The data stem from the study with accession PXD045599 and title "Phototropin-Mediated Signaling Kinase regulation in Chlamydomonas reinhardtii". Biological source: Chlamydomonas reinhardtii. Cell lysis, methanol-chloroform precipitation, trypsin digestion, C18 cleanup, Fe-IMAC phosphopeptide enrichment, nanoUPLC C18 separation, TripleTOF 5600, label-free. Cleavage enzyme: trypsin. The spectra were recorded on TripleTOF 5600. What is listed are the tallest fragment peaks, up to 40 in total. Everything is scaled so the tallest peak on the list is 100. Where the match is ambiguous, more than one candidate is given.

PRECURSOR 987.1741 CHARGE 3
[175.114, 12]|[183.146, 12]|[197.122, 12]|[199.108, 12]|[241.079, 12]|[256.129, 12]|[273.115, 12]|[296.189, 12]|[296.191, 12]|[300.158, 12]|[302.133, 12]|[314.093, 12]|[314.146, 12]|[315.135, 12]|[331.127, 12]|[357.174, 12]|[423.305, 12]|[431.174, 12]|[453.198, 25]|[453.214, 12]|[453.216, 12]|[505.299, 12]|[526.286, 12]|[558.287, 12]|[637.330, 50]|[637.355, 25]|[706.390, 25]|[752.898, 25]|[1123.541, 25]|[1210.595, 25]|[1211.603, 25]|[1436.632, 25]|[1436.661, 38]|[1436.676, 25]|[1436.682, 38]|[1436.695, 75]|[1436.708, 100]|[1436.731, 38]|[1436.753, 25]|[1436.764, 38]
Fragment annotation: 453.214 [y3], 637.330 [y5], 1123.541 [y9], 1436.661 [y12], 273.115 [y2-NH3]
Best match: VPVPLISM(+15.99)VGASNELPESEELDALYDR 0.60; or none of these 0.40
Precursor neutral mass: 2958.500 Da